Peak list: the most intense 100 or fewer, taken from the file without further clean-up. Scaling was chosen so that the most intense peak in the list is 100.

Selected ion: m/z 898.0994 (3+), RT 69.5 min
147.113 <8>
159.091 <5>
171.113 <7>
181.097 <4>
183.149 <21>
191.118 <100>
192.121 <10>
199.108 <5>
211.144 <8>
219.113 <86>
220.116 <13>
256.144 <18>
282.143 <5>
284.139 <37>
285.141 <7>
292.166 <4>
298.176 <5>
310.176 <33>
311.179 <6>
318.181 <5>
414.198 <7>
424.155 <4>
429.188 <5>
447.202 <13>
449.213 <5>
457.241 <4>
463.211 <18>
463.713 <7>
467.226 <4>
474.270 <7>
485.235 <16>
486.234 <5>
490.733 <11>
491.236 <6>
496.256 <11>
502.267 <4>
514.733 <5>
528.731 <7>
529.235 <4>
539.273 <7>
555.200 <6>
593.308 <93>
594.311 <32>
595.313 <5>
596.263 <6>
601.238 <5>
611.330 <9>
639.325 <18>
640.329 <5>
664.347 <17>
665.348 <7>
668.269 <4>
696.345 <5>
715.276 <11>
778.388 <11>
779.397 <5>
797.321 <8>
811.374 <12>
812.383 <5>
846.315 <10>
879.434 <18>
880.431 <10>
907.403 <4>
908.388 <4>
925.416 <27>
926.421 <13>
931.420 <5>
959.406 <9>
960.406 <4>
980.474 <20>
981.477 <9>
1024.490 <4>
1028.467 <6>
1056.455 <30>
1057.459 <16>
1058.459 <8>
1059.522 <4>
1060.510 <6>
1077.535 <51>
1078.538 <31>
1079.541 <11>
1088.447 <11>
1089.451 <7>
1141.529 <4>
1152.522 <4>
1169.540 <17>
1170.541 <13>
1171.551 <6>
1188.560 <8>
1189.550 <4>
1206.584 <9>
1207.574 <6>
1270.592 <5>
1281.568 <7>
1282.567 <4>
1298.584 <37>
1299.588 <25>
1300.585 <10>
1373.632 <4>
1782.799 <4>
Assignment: AFVPISGFHGDNMLEPTTNAPWYK [very high]
Modifications: none
Formula: C125H178N30O35S
Calculated mass: 2691.2792 Da
Share of listed intensity explained: 62%
Bonds covered: 12 of 23
Protein match: Elongation factor 1-alpha (A0A6B9ESN0)
Protein's organism: Madurella mycetomatis
Observed mass: 2691.276 Da
Peptide ends: one end was not made by the enzyme
Interpreted peaks:
| m/z | ion |
|---|---|
| 147.113 | y1 |
| 159.091 | imm W |
| 171.113 | internal PT-CO |
| 181.097 | internal PT-H2O |
| 183.149 | internal PI-CO |
| 191.118 | a2 |
| 192.121 | a2 M+1 |
| 199.108 | internal PT |
| 211.144 | internal PI |
| 219.113 | b2 |
| 220.116 | b2 M+1 |
| 256.144 | internal PW-CO |
| 284.139 | internal PW |
| 285.141 | internal PW M+1 |
| 292.166 | y2-H2O |
| 298.176 | internal PIS |
| 310.176 | y2 |
| 311.179 | y2 M+1 |
| 318.181 | b3 |
| 414.198 | internal PTTN |
| 424.155 | internal HGDN |
| 429.188 | internal SGFH |
| 447.202 | internal PWY |
| 485.235 | internal PTTNA |
| 496.256 | y3 |
| 502.267 | internal PISGF |
| 539.273 | y9 2+ |
| 593.308 | y4 |
| 594.311 | y4 M+1 |
| 595.313 | y4 M+2 |
| 639.325 | internal PISGFH |
| 640.329 | internal PISGFH M+1 |
| 664.347 | y5 |
| 665.348 | y5 M+1 |
| 778.388 | y6 |
| 779.397 | y6 M+1 |
| 879.434 | y7 |
| 880.431 | y7 M+1 |
| 1059.522 | y9-H2O |
| 1060.510 | y9-NH3 |
| 1077.535 | y9 |
| 1078.538 | y9 M+1 |
| 1079.541 | y9 M+2 |
| 1188.560 | y10-H2O |
| 1206.584 | y10 |
| 1373.632 | b13 |

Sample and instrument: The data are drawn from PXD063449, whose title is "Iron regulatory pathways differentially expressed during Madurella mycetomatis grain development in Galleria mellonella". This sample is of Madurella mycetomatis origin. Sample conditions: strain: MM55; material: mycelia; treatment: iron limitation; time: 7 days; medium: iron-deplete yeast nitrogen base with glucose and glutamine, pH 6.5; extract: SDS lysate, FASP tryptic digest. Digestion: trypsin. MS/MS on Q Exactive, fragmentation by HCD.